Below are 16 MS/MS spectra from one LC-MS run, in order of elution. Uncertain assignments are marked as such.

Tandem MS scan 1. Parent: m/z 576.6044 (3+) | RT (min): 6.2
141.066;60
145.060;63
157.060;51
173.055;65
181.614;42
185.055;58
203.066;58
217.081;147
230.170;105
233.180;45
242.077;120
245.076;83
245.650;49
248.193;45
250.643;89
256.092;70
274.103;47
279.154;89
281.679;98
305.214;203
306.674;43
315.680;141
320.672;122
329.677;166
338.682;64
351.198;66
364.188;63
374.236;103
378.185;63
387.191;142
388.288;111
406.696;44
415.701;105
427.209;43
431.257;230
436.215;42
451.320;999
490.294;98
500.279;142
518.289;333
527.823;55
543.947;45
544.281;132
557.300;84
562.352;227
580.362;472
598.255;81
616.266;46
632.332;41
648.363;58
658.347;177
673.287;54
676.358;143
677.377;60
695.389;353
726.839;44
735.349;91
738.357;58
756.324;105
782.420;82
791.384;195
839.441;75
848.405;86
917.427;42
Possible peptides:
* [TMTpro]-S[Phospho]GSGTDGSDEK[TMTpro] - 0.98
Mass error: +0.3 ppm
Peak assignments:
internal GS: 145.060
internal DG: 173.055
internal SD-H2O: 185.055
internal SD: 203.066
internal TD: 217.081
internal DE: 245.076
internal GTD-H2O: 256.092
internal GTD: 274.103
y2-H2O²⁺: 281.679
whole tag: 305.214
b2-H3PO4: 431.257
y1: 451.320
b3-H3PO4: 518.289
precursor-H3PO4³⁺: 543.947
y2-H2O: 562.352
y2: 580.362
b3-H2O: 598.255
b3: 616.266
b4: 673.287
b5-H3PO4: 676.358
y3-H2O: 677.377
y3: 695.389
b5-H2O: 756.324
y4: 782.420
b6-H3PO4: 791.384
y5: 839.441
b7-H3PO4: 848.405

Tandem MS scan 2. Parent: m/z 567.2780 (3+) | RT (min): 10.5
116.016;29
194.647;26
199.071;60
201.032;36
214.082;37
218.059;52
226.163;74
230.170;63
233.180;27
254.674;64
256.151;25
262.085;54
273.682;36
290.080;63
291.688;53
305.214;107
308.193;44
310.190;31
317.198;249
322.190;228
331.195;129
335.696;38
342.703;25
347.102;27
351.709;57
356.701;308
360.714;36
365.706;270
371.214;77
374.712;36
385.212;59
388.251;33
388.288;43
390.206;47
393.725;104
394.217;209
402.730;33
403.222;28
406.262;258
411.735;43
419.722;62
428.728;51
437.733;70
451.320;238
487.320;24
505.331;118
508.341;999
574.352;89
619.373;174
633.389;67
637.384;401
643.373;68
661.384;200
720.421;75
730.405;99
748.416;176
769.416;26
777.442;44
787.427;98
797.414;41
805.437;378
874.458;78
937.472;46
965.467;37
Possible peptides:
* [TMTpro]-TVS[Phospho]SSGC[Carbamidomethyl]EGK[TMTpro] - 0.75
* [TMTpro]-TVSS[Phospho]SGC[Carbamidomethyl]EGK[TMTpro] - 0.20
Peak assignments under the best match:
internal GC[Carbamidomethyl]: 218.059
y1²⁺: 226.163
y2²⁺: 254.674
internal C[Carbamidomethyl]E-CO: 262.085
internal C[Carbamidomethyl]E: 290.080
whole tag: 305.214
y3-H2O²⁺: 310.190
internal GC[Carbamidomethyl]E: 347.102
y4-H2O²⁺: 390.206
b1: 406.262
y1: 451.320
b2-H2O: 487.320
b2: 505.331
y2: 508.341
b3-H3PO4: 574.352
y3-H2O: 619.373
y3: 637.384
b4-H3PO4: 661.384
b5-H3PO4: 748.416
y4: 797.414
b6-H3PO4: 805.437
b7-H3PO4: 965.467

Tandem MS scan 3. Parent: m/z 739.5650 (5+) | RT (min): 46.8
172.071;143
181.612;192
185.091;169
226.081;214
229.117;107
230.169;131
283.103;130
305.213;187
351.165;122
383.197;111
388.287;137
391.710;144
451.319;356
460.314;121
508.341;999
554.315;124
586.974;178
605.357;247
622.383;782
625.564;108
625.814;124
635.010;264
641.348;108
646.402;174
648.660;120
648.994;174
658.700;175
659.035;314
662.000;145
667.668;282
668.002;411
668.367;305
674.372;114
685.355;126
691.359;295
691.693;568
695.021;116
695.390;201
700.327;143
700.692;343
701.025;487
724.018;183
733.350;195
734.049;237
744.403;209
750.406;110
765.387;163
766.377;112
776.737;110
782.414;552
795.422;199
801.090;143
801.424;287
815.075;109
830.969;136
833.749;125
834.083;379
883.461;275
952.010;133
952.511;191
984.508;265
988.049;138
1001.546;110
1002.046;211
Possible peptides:
* [TMTpro]-K[TMTpro]LS[Phospho]SERPSS[Phospho]DGEGVVENGITTC[Carbamidomethyl]NGK[TMTpro] - 0.45
* [TMTpro]-K[TMTpro]LS[Phospho]SERPS[Phospho]SDGEGVVENGITTC[Carbamidomethyl]NGK[TMTpro] - 0.30
* [TMTpro]-K[TMTpro]LSS[Phospho]ERPSS[Phospho]DGEGVVENGITTC[Carbamidomethyl]NGK[TMTpro] - 0.10
Peak assignments under the best match:
whole tag: 305.213
y4-NH3²⁺: 383.197
y4²⁺: 391.710
y1: 451.319
b3-H3PO4²⁺: 460.314
y2: 508.341
y3-NH3: 605.357
y3: 622.383
b6-H3PO4²⁺: 646.402
b6²⁺: 695.390
b13³⁺: 700.327
b14³⁺: 733.350
y4-NH3: 765.387
b15³⁺: 766.377
y4: 782.414
y5: 883.461
y6: 984.508

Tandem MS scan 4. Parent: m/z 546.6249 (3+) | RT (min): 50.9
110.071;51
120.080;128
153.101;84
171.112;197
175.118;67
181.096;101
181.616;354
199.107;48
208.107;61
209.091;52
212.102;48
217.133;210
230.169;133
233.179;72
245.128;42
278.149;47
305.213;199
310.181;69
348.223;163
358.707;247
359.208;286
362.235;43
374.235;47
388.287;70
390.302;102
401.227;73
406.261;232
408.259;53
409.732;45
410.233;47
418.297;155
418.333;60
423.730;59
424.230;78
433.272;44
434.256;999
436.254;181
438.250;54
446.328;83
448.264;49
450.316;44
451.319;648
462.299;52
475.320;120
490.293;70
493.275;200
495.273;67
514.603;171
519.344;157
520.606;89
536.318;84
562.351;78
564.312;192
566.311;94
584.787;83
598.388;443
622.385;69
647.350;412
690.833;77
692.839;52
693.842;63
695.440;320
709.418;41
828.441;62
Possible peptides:
* [TMTpro]-MGAT[Phospho]PTPFK[TMTpro] - 0.90
* [TMTpro]-MGATPT[Phospho]PFK[TMTpro] - 0.05
Mass error: -1.0 ppm
Peak assignments under the best match:
F immonium: 120.080
whole tag: 305.213
y3²⁺: 348.223
a1: 408.259
b1: 436.254
y1: 451.319
b2: 493.275
a3: 536.318
b3: 564.312
y2: 598.388
b4-H3PO4: 647.350
y3: 695.440

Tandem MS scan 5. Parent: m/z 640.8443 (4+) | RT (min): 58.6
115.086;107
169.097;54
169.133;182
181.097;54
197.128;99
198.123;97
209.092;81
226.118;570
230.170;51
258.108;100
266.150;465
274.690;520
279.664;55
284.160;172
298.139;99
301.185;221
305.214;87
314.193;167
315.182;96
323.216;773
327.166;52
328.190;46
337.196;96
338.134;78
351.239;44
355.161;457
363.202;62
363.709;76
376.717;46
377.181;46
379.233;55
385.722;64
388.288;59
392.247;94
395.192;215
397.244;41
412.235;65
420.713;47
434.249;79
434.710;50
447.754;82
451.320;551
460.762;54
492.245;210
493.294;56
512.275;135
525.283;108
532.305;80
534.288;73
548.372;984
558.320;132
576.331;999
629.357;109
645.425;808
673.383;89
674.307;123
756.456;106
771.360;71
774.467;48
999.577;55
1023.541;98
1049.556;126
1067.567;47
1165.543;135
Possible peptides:
* [TMTpro]-STT[Phospho]PPPAEPVSLPQEPPK[TMTpro] - 0.95
* [TMTpro]-ST[Phospho]TPPPAEPVSLPQEPPK[TMTpro] - 0.05
Mass error: -0.1 ppm
Peak assignments under the best match:
internal PA: 169.097
internal PV-CO: 169.133
internal PV: 197.128
internal PQ-CO: 198.123
internal PQ: 226.118
internal QE: 258.108
internal PPA: 266.150
y2²⁺: 274.690
internal PVS: 284.160
internal PAE: 298.139
whole tag: 305.214
y3²⁺: 323.216
internal PQE: 355.161
internal PPPA: 363.202
b1: 392.247
internal PPAE: 395.192
internal PVSL: 397.244
y1: 451.320
internal PPPAE: 492.245
b2: 493.294
y2: 548.372
b3-H3PO4: 576.331
y3: 645.425
b4-H3PO4: 673.383
b3: 674.307
y4-H2O: 756.456
b4: 771.360
y4: 774.467
y6: 999.577
b8-H3PO4: 1067.567
b8: 1165.543

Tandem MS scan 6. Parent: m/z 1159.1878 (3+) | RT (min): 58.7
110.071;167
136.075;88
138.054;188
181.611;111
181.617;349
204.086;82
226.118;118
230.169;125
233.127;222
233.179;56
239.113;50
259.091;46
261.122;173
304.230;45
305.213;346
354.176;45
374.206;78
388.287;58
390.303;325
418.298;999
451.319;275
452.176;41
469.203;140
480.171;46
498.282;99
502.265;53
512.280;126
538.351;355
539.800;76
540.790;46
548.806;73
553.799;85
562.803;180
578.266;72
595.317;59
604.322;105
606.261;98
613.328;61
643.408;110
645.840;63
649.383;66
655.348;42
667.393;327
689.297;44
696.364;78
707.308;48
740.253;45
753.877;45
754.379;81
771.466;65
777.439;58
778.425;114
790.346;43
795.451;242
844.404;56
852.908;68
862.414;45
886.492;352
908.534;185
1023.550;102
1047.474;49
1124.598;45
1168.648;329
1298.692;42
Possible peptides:
* [TMTpro]-LPQQDHTT[Phospho]TTDS[Phospho]EMEEPYLQESK[TMTpro] - 0.20
* [TMTpro]-LPQQDHTTTT[Phospho]DS[Phospho]EMEEPYLQESK[TMTpro] - 0.20
* [TMTpro]-LPQQDHTTT[Phospho]TDS[Phospho]EMEEPYLQESK[TMTpro] - 0.15
* [TMTpro]-LPQQDHTT[Phospho]TT[Phospho]DSEMEEPYLQESK[TMTpro] - 0.15
Peak assignments under the best match:
H immonium: 110.071
Y immonium: 136.075
internal PQ: 226.118
internal PY-CO: 233.127
internal HT: 239.113
internal EE: 259.091
internal PY: 261.122
whole tag: 305.213
internal PQQ: 354.176
internal PYL: 374.206
a1: 390.303
b1: 418.298
y1: 451.319
internal PQQD: 469.203
internal PYLQ: 502.265
b6²⁺: 512.280
y2: 538.351
b7-H2O²⁺: 553.799
b7²⁺: 562.803
b8-H3PO4²⁺: 604.322
internal PQQDH: 606.261
b3: 643.408
y3-H2O: 649.383
y3: 667.393
internal PQQDHT: 707.308
b4: 771.466
y4-H2O: 777.439
y4-NH3: 778.425
y4: 795.451
b5: 886.492
y5: 908.534
b6: 1023.550
b7: 1124.598
y7: 1168.648

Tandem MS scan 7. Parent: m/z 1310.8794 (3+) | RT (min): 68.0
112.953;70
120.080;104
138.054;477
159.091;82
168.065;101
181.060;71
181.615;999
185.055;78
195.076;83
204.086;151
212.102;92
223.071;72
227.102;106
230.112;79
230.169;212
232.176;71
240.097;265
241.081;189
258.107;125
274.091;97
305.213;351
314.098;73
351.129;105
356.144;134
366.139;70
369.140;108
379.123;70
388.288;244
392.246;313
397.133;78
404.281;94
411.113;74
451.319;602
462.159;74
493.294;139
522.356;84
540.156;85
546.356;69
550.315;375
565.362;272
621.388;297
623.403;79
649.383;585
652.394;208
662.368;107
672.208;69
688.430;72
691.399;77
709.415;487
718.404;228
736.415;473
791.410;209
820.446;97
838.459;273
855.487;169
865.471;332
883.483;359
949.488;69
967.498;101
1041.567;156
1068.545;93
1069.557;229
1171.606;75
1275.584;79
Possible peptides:
* [TMTpro]-STGVSFWT[Phospho]QDSDENEQEQQS[Phospho]DTEEGSNK[TMTpro] - 0.40
* [TMTpro]-STGVSFWT[Phospho]QDS[Phospho]DENEQEQQSDTEEGSNK[TMTpro] - 0.30
* [TMTpro]-STGVSFWTQDS[Phospho]DENEQEQQS[Phospho]DTEEGSNK[TMTpro] - 0.25
Peak assignments under the best match:
F immonium: 120.080
W immonium: 159.091
internal EQ-CO: 230.112
internal EQ-H2O: 240.097
internal EQ: 258.107
whole tag: 305.213
b1: 392.246
y1: 451.319
b2: 493.294
b3: 550.315
y2: 565.362
a4: 621.388
b4: 649.383
y3: 652.394
y4-H2O: 691.399
y4: 709.415
b5-H2O: 718.404
b5: 736.415
y5-H2O: 820.446
y5: 838.459
a6: 855.487
b6-H2O: 865.471
b6: 883.483
y6-H2O: 949.488
y6: 967.498
a7: 1041.567
y7: 1068.545
b7: 1069.557

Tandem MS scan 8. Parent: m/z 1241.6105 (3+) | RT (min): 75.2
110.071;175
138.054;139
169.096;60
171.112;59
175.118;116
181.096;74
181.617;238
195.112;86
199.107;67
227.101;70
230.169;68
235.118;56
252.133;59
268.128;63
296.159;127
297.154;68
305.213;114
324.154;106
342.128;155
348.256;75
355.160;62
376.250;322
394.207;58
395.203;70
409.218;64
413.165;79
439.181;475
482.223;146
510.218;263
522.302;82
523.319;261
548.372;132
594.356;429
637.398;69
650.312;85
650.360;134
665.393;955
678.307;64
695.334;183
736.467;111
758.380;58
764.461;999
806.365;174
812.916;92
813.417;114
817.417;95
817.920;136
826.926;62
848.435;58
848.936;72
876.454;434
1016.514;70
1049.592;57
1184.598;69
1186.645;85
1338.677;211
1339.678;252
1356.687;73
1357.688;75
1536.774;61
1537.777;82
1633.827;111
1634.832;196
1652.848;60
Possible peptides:
* [TMTpro]-AFAAVPTSHPPEDAPAQPPTPGPAAS[Phospho]PEQLSFR - 0.95
Mass error: -0.2 ppm
Peak assignments:
H immonium: 110.071
internal AP: 169.096
internal AV: 171.112
y1: 175.118
internal PT-H2O: 181.096
internal PP: 195.112
internal PT: 199.107
internal PE: 227.101
internal HP: 235.118
internal PGP: 252.133
internal PPT: 296.159
internal PAQ: 297.154
whole tag: 305.213
internal PPE: 324.154
internal PED: 342.128
a1: 348.256
internal PEQ: 355.160
b1: 376.250
internal PAQP: 394.207
y3: 409.218
internal PEDA: 413.165
internal PPED: 439.181
internal PPEDA: 510.218
y4: 522.302
b2: 523.319
b3: 594.356
a4: 637.398
y5: 650.360
b4: 665.393
a5: 736.467
b5: 764.461
b13²⁺: 812.916
b13²⁺ 13C: 813.417
y16-H3PO4²⁺: 817.417
y16-H3PO4²⁺ 13C: 817.920
b14²⁺: 848.435
b14²⁺ 13C: 848.936
y7: 876.454
y9-H3PO4: 1016.514
b8: 1049.592
y11-H3PO4: 1184.598
b9: 1186.645
y13-H3PO4: 1338.677
y13-H3PO4 13C: 1339.678
y15-H3PO4: 1536.774
y15-H3PO4 13C: 1537.777
y16-H3PO4: 1633.827
y16-H3PO4 13C: 1634.832

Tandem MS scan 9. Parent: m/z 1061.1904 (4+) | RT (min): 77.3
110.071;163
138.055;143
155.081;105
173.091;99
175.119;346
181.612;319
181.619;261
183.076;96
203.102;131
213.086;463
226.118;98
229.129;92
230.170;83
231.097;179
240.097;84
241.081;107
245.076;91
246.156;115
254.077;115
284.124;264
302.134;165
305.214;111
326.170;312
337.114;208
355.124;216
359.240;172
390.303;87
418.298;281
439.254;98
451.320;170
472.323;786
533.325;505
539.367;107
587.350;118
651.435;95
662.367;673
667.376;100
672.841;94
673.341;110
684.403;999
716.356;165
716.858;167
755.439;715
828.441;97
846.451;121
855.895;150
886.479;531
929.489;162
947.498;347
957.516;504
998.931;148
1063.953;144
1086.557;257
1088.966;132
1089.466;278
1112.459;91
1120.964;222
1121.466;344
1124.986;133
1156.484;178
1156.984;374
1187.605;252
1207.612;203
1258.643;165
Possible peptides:
* [TMTpro]-IDEPSTPYHSMM[Oxidation]GDDEDAC[Carbamidomethyl]S[Phospho]DTEATEAMAPDILAR - 0.35
* [TMTpro]-IDEPSTPYHSM[Oxidation]MGDDEDAC[Carbamidomethyl]S[Phospho]DTEATEAMAPDILAR - 0.35
* [TMTpro]-IDEPSTPYHSM[Oxidation]MGDDEDAC[Carbamidomethyl]SDT[Phospho]EATEAMAPDILAR - 0.30
Peak assignments under the best match:
H immonium: 110.071
internal AT-H2O: 155.081
internal AT: 173.091
y1: 175.119
internal TE-CO: 203.102
internal PD: 213.086
y2-NH3: 229.129
internal TE: 231.097
internal DE: 245.076
y2: 246.156
internal APD: 284.124
internal TEA: 302.134
whole tag: 305.214
internal PDI: 326.170
y3: 359.240
a1: 390.303
b1: 418.298
internal PDIL: 439.254
y4: 472.323
b2: 533.325
y5: 587.350
b3: 662.367
y6-NH3: 667.376
b9²⁺: 672.841
b9²⁺ 13C: 673.341
y6: 684.403
b10²⁺: 716.356
b10²⁺ 13C: 716.858
y7: 755.439
b5-H2O: 828.441
b5: 846.451
y8: 886.479
b6-H2O: 929.489
b6: 947.498
y9: 957.516
b15²⁺: 998.931
y10: 1086.557
b17²⁺: 1120.964
b17²⁺ 13C: 1121.466
b18²⁺: 1156.484
b18²⁺ 13C: 1156.984
y11: 1187.605
b8: 1207.612
y12: 1258.643

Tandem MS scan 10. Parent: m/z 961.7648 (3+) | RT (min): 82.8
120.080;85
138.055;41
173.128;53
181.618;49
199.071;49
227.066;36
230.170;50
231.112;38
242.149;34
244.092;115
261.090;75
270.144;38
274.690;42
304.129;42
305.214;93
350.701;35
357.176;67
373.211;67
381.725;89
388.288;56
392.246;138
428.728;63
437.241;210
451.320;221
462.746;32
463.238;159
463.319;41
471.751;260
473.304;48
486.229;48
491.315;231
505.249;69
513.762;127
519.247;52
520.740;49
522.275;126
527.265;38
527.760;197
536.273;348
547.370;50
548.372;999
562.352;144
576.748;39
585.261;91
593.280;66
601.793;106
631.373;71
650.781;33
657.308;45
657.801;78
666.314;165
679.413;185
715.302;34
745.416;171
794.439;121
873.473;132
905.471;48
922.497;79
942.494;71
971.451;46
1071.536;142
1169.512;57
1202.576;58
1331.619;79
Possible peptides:
* [TMTpro]-SVAS[Phospho]NQS[Phospho]EMEFSSLQDMPK[TMTpro] - 0.99
Mass error: -1.4 ppm
Peak assignments:
F immonium: 120.080
internal LQ: 242.149
internal QD: 244.092
internal EM: 261.090
y2²⁺: 274.690
whole tag: 305.214
internal LQD: 357.176
b1: 392.246
y1: 451.320
a2: 463.319
b2-H2O: 473.304
b2: 491.315
y2: 548.372
b3: 562.352
b4-H3PO4: 631.373
y3: 679.413
b5-H3PO4: 745.416
y4: 794.439
b6-H3PO4: 873.473
y5-NH3: 905.471
y5: 922.497
b6: 971.451
b8-H3PO4: 1169.512

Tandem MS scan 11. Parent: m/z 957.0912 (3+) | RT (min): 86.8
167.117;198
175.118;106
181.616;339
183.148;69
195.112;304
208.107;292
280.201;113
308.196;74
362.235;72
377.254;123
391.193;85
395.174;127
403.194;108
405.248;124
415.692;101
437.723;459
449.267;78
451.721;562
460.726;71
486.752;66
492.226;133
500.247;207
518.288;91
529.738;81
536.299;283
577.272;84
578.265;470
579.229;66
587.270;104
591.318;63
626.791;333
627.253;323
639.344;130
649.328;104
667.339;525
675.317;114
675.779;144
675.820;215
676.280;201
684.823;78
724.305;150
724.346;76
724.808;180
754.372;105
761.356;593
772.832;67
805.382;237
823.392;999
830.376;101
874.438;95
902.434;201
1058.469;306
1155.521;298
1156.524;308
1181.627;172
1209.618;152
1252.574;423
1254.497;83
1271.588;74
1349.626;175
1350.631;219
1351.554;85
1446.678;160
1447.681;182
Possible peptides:
* [TMTpro]-GSSMSS[Phospho]PPPLPPPPPMS[Phospho]PSWSER - 0.80
* [TMTpro]-GSSMS[Phospho]SPPPLPPPPPMS[Phospho]PSWSER - 0.15
Peak assignments under the best match:
internal PP-CO: 167.117
y1: 175.118
internal PP: 195.112
internal PPL: 308.196
b1: 362.235
y3: 391.193
internal PPPL: 405.248
y7-H3PO4²⁺: 415.692
b2: 449.267
b3-H2O: 518.288
y9-H3PO4²⁺: 529.738
b3: 536.299
y4: 577.272
y10-H3PO4²⁺: 578.265
y11-H3PO4²⁺: 626.791
y10²⁺: 627.253
a4: 639.344
b4-H2O: 649.328
b4: 667.339
y12-H3PO4²⁺: 675.317
y11²⁺: 675.779
y11²⁺ 13C: 676.280
y12²⁺: 724.305
y12²⁺ 13C: 724.808
b5: 754.372
y6: 761.356
y13²⁺: 772.832
b6-H3PO4: 823.392
y7-H3PO4: 830.376
y10-H3PO4: 1155.521
y10-H3PO4 13C: 1156.524
y11-H3PO4: 1252.574
y12-H3PO4: 1349.626
y12-H3PO4 13C: 1350.631
y13-H3PO4: 1446.678
y13-H3PO4 13C: 1447.681

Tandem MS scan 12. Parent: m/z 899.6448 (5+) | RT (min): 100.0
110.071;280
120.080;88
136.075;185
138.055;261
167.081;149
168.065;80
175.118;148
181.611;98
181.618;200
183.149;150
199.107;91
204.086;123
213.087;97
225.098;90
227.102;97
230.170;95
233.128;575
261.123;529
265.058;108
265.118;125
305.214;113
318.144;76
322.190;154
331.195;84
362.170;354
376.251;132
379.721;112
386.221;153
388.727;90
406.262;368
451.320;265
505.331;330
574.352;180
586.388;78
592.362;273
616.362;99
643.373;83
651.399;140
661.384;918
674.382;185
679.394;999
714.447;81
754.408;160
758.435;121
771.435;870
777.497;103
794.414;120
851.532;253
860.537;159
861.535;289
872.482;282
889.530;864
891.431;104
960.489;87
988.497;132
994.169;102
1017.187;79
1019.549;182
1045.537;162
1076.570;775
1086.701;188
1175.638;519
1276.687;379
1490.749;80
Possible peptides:
* [TMTpro]-TVSSPIPYT[Phospho]PS[Phospho]PSSSRPISPGLSYASHTVGFTPPTSLTR - 0.20
* [TMTpro]-TVSSPIPYTPS[Phospho]PSSSRPIS[Phospho]PGLSYASHTVGFTPPTSLTR - 0.20
* [TMTpro]-TVSSPIPYTPS[Phospho]PSSSRPISPGLSYAS[Phospho]HTVGFTPPTSLTR - 0.10
* [TMTpro]-TVSSPIPYTPS[Phospho]PSSSRPISPGLS[Phospho]YASHTVGFTPPTSLTR - 0.05
Peak assignments under the best match:
H immonium: 110.071
F immonium: 120.080
Y immonium: 136.075
y1: 175.118
internal TP: 199.107
internal SH: 225.098
internal PY-CO: 233.128
internal PY: 261.123
internal PS[Phospho]: 265.058
whole tag: 305.214
y7²⁺: 386.221
b1: 406.262
b2: 505.331
b3-H2O: 574.352
b3: 592.362
a4: 651.399
b4-H2O: 661.384
y6: 674.382
b4: 679.394
y7-NH3: 754.408
b5-H2O: 758.435
y7: 771.435
a6: 861.535
y8: 872.482
b6: 889.530
y9: 1019.549
y10: 1076.570
y11: 1175.638
y12: 1276.687

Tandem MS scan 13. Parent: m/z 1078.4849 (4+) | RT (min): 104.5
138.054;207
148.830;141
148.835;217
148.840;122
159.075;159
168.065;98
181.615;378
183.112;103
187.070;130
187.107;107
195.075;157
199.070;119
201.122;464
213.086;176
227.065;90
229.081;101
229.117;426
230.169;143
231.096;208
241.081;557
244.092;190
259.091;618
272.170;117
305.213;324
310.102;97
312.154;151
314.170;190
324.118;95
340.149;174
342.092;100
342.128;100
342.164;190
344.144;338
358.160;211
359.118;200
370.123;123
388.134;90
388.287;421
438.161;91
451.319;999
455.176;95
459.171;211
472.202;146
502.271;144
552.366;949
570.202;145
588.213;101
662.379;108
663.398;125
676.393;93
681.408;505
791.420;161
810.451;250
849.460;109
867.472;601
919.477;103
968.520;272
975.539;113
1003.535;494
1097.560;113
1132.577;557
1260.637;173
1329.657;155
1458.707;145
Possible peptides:
* [Acetyl]-ADIDNK[TMTpro]EQS[Phospho]ELDQDLDDVEEVEEEETGEETK[TMTpro] - 0.90
Mass error: -0.9 ppm
Peak assignments:
internal TG: 159.075
internal GE: 187.070
internal DI-CO: 201.122
internal ET-H2O: 213.086
b2: 229.081
internal DI: 229.117
internal ET: 231.096
internal EE-H2O: 241.081
internal DQ: 244.092
internal EE: 259.091
whole tag: 305.213
a3: 314.170
internal ELD-H2O: 340.149
b3: 342.164
internal DID: 344.144
internal ELD: 358.160
internal DQD: 359.118
internal EEE-H2O: 370.123
internal EEE: 388.134
y1: 451.319
internal DLDD: 459.171
internal LDQD: 472.202
b6²⁺: 502.271
y2: 552.366
internal DNK[TMTpro]: 662.379
y3-H2O: 663.398
internal NK[TMTpro]E: 676.393
y3: 681.408
internal DNK[TMTpro]E: 791.420
y4: 810.451
y5-H2O: 849.460
y5: 867.472
y6: 968.520
a6: 975.539
b6: 1003.535
y7: 1097.560
b7: 1132.577
b8: 1260.637
b9-H3PO4: 1329.657
b10-H3PO4: 1458.707

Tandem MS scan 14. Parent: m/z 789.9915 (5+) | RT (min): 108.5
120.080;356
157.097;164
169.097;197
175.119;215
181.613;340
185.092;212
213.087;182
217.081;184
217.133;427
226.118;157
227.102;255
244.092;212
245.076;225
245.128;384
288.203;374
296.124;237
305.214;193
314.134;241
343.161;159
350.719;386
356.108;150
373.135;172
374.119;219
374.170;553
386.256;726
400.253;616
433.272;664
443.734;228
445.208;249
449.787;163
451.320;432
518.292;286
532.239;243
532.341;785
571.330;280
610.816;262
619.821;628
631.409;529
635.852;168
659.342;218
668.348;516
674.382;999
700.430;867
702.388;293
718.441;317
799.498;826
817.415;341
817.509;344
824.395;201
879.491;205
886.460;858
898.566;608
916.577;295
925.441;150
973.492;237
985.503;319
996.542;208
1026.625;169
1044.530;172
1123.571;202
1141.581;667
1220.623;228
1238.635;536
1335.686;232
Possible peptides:
* [TMTpro]-QVVS[Phospho]VVQDEEVGLPFEASPESPPPASPDGVTEIR - 0.98
Mass error: -1.2 ppm
Peak assignments:
F immonium: 120.080
internal VG: 157.097
internal PA: 169.097
y1: 175.119
internal SP: 185.092
internal PD: 213.087
internal ES: 217.081
internal PF-CO: 217.133
internal PE: 227.102
internal QD: 244.092
internal DE: 245.076
internal PF: 245.128
y2: 288.203
internal SPE-H2O: 296.124
whole tag: 305.214
internal SPE: 314.134
internal VQD: 343.161
internal DEE-H2O: 356.108
internal QDE: 373.135
internal DEE: 374.119
internal PFE: 374.170
b1: 433.272
y8²⁺: 443.734
internal PFEA: 445.208
y4: 518.292
internal PFEAS: 532.239
b2: 532.341
y12-H2O²⁺: 610.816
y12²⁺: 619.821
b3: 631.409
y13-H2O²⁺: 659.342
y13²⁺: 668.348
y6: 674.382
b4-H3PO4: 700.430
b5-H3PO4: 799.498
y8: 886.460
b6-H3PO4: 898.566
y9: 973.492
b6: 996.542
b7-H3PO4: 1026.625
y10: 1044.530
y11-H2O: 1123.571
y11: 1141.581
y12-H2O: 1220.623
y12: 1238.635
y13: 1335.686

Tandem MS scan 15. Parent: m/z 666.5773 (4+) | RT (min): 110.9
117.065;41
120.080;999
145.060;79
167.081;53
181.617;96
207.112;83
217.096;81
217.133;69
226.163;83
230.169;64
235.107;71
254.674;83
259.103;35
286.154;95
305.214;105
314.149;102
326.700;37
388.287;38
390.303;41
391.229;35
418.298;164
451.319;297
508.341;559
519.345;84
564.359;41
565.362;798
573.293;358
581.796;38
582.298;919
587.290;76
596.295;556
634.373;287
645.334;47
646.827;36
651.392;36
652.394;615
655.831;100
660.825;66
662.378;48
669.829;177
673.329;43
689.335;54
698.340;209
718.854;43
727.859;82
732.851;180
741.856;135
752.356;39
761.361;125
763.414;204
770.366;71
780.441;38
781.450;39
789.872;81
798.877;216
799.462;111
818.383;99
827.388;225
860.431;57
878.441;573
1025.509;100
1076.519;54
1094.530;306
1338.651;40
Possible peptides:
* [TMTpro]-LTDEDFS[Phospho]PFGSGGGLFSGGK[TMTpro] - 0.99
Mass error: -0.5 ppm
Peak assignments:
internal GS-CO: 117.065
F immonium: 120.080
internal GS: 145.060
internal FS-CO: 207.112
internal FS-H2O: 217.096
y1²⁺: 226.163
internal FS: 235.107
y2²⁺: 254.674
internal GSGG: 259.103
whole tag: 305.214
y4²⁺: 326.700
a1: 390.303
y5-H2O²⁺: 391.229
b1: 418.298
y1: 451.319
y2: 508.341
b2: 519.345
y3: 565.362
b3: 634.373
y4: 652.394
b4: 763.414
y5-H2O: 781.450
y5: 799.462
b5-H2O: 860.431
b5: 878.441
b6: 1025.509
b7-H3PO4: 1094.530
b9-H3PO4: 1338.651

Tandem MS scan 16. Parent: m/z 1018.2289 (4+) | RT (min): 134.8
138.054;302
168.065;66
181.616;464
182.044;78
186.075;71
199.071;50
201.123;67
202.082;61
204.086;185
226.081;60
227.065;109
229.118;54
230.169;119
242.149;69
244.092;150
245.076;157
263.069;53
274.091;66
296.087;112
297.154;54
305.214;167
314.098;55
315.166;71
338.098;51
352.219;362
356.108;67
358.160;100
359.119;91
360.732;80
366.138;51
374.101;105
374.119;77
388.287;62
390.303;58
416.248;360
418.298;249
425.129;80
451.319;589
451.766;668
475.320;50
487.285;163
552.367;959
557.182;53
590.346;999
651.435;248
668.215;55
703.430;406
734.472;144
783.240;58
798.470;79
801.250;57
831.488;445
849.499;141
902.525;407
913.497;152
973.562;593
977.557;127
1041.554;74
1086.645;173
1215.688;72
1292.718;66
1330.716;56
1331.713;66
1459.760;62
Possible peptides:
* [TMTpro]-IGDLQAAIEDEMESDENEDLINS[Phospho]LQDM[Oxidation]VTK[TMTpro] - 0.50
* [TMTpro]-IGDLQAAIEDEMES[Phospho]DENEDLINSLQDM[Oxidation]VTK[TMTpro] - 0.45
Peak assignments under the best match:
internal VT: 201.123
internal EN-H2O: 226.081
internal ED-H2O: 227.065
internal DL: 229.118
internal LQ: 242.149
internal EN: 244.092
internal ED: 245.076
internal DM[Oxidation]: 263.069
whole tag: 305.214
internal EDE-H2O: 356.108
internal IED: 358.160
internal DEN: 359.119
internal EDE: 374.119
a1: 390.303
b1: 418.298
y1: 451.319
b2: 475.320
y2: 552.367
b3: 590.346
y3: 651.435
b4: 703.430
y4-CH4SO: 734.472
y4: 798.470
b5: 831.488
y5-CH4SO: 849.499
b6: 902.525
y5: 913.497
b7: 973.562
y6-CH4SO: 977.557
y6: 1041.554
b8: 1086.645
b9: 1215.688
b10: 1330.716
b10 13C: 1331.713
b11: 1459.760

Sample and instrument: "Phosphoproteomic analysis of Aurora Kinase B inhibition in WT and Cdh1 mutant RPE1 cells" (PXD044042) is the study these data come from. The sample was obtained from Homo sapiens. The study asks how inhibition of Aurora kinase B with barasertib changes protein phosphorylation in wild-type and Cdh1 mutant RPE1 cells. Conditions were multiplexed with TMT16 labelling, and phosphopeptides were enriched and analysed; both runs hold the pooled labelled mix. Sample conditions: strain: RPE1; material: cells; tmt mix: wild type and Cdh1 mutant, barasertib and untreated. The peptides come from proteins digested with trypsin. Instrument and fragmentation method: Orbitrap Eclipse, HCD.